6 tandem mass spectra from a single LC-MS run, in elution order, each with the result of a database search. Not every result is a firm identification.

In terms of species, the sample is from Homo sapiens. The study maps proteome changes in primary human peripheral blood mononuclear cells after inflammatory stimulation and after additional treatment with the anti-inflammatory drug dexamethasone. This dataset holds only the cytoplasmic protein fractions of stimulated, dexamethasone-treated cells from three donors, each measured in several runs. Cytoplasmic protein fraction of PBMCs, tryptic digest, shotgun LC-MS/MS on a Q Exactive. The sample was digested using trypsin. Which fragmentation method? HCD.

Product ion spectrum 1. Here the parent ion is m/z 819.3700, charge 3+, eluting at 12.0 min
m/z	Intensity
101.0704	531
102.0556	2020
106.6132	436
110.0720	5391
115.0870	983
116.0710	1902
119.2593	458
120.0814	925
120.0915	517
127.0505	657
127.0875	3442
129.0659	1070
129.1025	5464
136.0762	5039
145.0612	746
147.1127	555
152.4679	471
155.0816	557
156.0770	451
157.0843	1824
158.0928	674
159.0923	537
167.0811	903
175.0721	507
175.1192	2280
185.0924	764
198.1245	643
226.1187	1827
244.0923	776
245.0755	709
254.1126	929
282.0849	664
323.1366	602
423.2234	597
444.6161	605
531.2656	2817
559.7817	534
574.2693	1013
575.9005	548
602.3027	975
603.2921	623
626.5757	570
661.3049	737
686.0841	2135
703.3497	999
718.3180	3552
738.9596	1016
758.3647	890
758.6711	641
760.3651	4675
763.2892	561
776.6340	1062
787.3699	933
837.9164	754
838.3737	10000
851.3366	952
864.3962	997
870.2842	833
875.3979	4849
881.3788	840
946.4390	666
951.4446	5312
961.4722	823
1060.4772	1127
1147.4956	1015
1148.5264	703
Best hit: TRAYSGSDLPSSSSGGAN(deam)GTAGGGGGAR
Reliability: probable, 90%
Monoisotopic mass: 2455.0960 Da
Precursor error: -3.2 ppm
Matched intensity: 51%
Source protein: E3 ubiquitin-protein ligase ZNRF2 (ZNRF2, Q8NHG8)
Matched peaks: y1 at 175.1192, y7 at 531.2656, y8 at 602.3027, y9 at 703.3497, y10 at 760.3651, y11 at 875.3979, y12 at 946.4390, y14 at 1060.4772, y15 at 1147.4956, y15^2 at 574.2693, b8 at 838.3737, b9 at 951.4446, y1-NH3 at 158.0928, b15-H2O^2 at 718.3180, internal GA-CO at 101.0704, internal SG-H2O at 127.0505, internal GA at 129.0659, internal SG at 145.0612, internal PS-H2O at 167.0811, internal SS at 175.0721, internal PS at 185.0924, internal GAN(deam) at 244.0923, immonium Y at 136.0762

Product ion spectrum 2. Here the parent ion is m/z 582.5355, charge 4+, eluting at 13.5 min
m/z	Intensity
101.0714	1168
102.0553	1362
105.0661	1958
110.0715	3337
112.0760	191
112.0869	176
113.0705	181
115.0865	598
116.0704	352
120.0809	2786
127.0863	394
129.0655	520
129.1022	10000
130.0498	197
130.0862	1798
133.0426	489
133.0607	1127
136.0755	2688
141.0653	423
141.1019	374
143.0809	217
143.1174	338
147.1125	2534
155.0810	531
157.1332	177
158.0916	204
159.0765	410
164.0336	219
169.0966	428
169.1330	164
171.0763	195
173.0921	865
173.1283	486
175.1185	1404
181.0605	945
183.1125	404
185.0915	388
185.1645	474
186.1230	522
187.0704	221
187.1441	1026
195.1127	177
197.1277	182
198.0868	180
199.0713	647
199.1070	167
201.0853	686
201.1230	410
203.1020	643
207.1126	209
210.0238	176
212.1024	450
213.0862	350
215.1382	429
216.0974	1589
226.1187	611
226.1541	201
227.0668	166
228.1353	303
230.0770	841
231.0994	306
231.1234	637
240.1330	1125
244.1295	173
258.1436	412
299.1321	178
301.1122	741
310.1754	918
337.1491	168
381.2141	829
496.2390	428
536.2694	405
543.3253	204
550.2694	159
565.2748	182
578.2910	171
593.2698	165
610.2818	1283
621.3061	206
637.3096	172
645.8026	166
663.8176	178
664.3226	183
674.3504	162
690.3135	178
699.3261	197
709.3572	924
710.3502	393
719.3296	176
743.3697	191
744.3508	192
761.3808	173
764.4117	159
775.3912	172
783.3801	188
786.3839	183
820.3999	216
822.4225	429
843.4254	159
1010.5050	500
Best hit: SQTEKDFSEKHSTLVNDAYK
Reliability: probable, 90%
Monoisotopic mass: 2326.1077 Da
Precursor error: +2.2 ppm
Matched intensity: 51%
Source protein: Iron-sulfur cluster co-chaperone protein HscB (HSCB, Q8IWL3)
Matched peaks: y1 at 147.1125, y2 at 310.1754, y3 at 381.2141, y4 at 496.2390, y5 at 610.2818, y9 at 1010.5050, b2 at 216.0974, y1-H2O at 129.1022, y1-NH3 at 130.0862, b2-H2O at 198.0868, b2-NH3 at 199.0713, b3-H2O at 299.1321, internal NDA at 301.1122, immonium Q at 101.0714, immonium E at 102.0553, immonium H at 110.0715, immonium F at 120.0809, immonium Y at 136.0755

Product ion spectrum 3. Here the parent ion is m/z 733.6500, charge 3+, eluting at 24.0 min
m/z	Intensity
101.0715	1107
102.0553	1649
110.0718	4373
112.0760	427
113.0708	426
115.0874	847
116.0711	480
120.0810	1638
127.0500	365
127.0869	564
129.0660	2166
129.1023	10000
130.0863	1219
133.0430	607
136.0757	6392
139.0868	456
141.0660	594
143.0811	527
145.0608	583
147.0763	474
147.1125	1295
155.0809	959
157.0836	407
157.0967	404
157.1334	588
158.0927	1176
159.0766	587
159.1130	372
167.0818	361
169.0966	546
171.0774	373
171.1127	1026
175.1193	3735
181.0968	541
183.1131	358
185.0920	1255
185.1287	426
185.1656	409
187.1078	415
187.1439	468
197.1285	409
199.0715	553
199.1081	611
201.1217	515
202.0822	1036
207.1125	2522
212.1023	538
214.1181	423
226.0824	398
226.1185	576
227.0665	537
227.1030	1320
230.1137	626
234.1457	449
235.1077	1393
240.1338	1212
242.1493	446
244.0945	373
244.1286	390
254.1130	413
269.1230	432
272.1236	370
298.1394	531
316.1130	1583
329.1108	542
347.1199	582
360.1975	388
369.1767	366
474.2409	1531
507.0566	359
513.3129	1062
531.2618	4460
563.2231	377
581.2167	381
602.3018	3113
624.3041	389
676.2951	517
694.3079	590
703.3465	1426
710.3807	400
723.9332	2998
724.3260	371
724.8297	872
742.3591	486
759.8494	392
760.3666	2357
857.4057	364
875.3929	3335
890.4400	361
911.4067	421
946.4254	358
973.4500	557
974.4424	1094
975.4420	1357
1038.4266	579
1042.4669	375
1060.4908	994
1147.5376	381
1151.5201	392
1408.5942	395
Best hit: AYSGSDLPSSSSGGAN(deam)GTAGGGGGAR
Reliability: probable, 90%
Monoisotopic mass: 2197.9472 Da
Precursor error: -8.6 ppm
Matched intensity: 39%
Source protein: E3 ubiquitin-protein ligase ZNRF2 (ZNRF2, Q8NHG8)
Matched peaks: y1 at 175.1193, y4 at 360.1975, y6 at 474.2409, y7 at 531.2618, y8 at 602.3018, y9 at 703.3465, y10 at 760.3666, y11 at 875.3929, y12 at 946.4254, y14 at 1060.4908, y18 at 1408.5942, b2 at 235.1077, b6 at 581.2167, b7 at 694.3079, y1-NH3 at 158.0927, y10-H2O at 742.3591, y14-H2O at 1042.4669, b7-H2O at 676.2951, a2 at 207.1125, internal SGG at 202.0822, internal GTA-H2O at 212.1023, internal GTA at 230.1137, internal GAN(deam) at 244.0945, internal PSS-H2O at 254.1130, internal PSS at 272.1236, internal SGSD at 347.1199, immonium Y at 136.0757

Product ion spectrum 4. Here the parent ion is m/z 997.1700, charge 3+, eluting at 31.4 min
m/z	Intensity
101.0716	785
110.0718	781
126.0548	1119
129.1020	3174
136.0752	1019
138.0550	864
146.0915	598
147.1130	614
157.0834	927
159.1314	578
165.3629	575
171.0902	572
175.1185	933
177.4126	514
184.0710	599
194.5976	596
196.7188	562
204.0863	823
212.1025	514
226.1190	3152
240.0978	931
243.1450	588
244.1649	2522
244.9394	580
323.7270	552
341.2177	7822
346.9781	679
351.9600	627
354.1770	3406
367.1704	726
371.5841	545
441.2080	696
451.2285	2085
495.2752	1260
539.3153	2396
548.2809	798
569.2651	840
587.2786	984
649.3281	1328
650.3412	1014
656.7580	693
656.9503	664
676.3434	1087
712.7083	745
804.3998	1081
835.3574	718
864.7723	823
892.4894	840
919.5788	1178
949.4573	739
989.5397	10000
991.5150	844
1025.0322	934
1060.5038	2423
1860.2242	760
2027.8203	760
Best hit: GSGVAQSPQQPPPQQQQQQPPQQPTPPK at M+1
Reliability: probable, 90%
Monoisotopic mass: 2987.4849 Da
Matched intensity: 61%
Source protein: Phosphofurin acidic cluster sorting protein 1 (PACS1, Q6VY07)
Matched peaks: y1 at 147.1130, y2 at 244.1649, y3 at 341.2177, y5 at 539.3153, y8 at 892.4894, y9 at 989.5397, y9^2 at 495.2752, y18^2 at 1025.0322, b7 at 587.2786, y1-H2O at 129.1020, b3-H2O at 184.0710, b5-H2O at 354.1770, b7-H2O at 569.2651, internal PQ at 226.1190, internal QSPQ at 441.2080, internal PQQP at 451.2285, internal PQQPP at 548.2809, internal PPQQPT at 649.3281, internal PPPQQQ at 676.3434, immonium Q at 101.0716

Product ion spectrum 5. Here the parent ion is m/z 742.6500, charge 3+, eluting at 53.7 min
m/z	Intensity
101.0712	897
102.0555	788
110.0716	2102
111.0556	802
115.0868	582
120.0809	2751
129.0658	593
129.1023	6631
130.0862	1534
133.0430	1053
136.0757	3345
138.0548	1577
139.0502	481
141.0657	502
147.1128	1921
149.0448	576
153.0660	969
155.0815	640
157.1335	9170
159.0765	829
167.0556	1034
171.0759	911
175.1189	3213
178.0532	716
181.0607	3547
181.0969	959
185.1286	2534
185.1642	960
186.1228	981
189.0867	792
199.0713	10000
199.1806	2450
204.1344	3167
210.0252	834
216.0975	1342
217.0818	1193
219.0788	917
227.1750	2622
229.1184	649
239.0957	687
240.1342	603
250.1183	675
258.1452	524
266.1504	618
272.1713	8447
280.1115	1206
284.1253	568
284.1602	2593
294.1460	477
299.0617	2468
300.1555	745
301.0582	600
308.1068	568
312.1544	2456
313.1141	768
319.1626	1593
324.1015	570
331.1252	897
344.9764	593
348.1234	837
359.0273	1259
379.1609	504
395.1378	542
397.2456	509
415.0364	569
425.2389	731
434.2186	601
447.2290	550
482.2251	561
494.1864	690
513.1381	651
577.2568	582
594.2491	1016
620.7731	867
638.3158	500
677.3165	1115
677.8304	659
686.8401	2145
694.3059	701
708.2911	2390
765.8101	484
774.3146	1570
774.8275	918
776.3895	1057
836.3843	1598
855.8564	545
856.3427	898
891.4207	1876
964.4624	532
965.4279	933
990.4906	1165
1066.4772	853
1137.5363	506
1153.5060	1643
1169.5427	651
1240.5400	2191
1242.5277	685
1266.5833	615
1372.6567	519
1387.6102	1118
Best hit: ALDTNYC(cam)FSSTEKNC(cam)C(cam)VR at M+1
Reliability: possible, 45%
Also possible: ALDTN(deam)YC(cam)FSSTEKNC(cam)C(cam)VR (possible, 45%)
Deamidation and a 13C precursor both add about 1 Da.
Source protein: Transforming growth factor beta-1 proprotein (TGFB1, P01137)
Matched peaks for the leading candidate: y1 at 175.1189, y3 at 434.2186, y4 at 594.2491, y5 at 708.2911, y6 at 836.3843, y7 at 965.4279, y8 at 1066.4772, y9 at 1153.5060, y9^2 at 577.2568, y10 at 1240.5400, y10^2 at 620.7731, y11 at 1387.6102, y11^2 at 694.3059, y13^2 at 855.8564, b2 at 185.1286, b3 at 300.1555, y12-NH3^2 at 765.8101, a2 at 157.1335, internal DTN-H2O at 313.1141, internal DTN at 331.1252, internal TNY at 379.1609, internal C(cam)FS at 395.1378, internal DTNY at 494.1864, immonium E at 102.0555, immonium F at 120.0809, immonium C(cam) at 133.0430, immonium Y at 136.0757

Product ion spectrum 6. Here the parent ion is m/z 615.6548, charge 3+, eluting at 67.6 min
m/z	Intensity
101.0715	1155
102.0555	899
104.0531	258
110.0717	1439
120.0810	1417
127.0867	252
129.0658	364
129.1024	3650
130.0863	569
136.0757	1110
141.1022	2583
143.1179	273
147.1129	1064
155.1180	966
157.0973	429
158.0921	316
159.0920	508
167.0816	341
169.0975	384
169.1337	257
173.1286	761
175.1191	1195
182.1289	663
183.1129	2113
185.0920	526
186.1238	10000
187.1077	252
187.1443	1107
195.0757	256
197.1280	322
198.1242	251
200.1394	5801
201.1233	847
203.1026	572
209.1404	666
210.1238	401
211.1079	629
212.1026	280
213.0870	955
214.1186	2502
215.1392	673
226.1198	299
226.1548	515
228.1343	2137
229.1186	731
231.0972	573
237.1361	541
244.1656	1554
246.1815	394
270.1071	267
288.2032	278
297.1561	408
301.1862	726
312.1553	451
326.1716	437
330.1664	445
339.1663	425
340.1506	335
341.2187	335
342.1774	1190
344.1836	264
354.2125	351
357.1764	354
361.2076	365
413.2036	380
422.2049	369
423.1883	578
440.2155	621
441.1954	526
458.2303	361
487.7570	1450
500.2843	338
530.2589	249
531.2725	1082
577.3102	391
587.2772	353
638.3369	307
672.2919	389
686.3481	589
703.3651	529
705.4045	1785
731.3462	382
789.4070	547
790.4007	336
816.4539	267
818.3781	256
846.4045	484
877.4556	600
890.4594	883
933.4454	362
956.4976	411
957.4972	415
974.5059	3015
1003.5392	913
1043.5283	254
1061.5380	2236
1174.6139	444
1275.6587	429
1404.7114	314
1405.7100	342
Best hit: (ac)-GVEIETISPGDGRTFPK
Reliability: probable, 90%
Monoisotopic mass: 1843.9316 Da
Precursor error: +5.9 ppm
Matched intensity: 28%
Source protein: Peptidyl-prolyl cis-trans isomerase FKBP1B (FKBP1B, P68106)
Matched peaks: y1 at 147.1129, y2 at 244.1656, y6 at 705.4045, y8 at 877.4556, y9 at 974.5059, y9^2 at 487.7570, y10 at 1061.5380, y10^2 at 531.2725, y11 at 1174.6139, y12 at 1275.6587, y12^2 at 638.3369, y13 at 1404.7114, y1-H2O at 129.1024, y1-NH3 at 130.0863, y2-H2O at 226.1548, y9-H2O at 956.4976, y10-H2O at 1043.5283, internal PGD at 270.1071, internal IET-H2O at 326.1716, internal IET at 344.1836, immonium E at 102.0555, immonium F at 120.0810, y9-H2O+i at 957.4972, y13+i at 1405.7100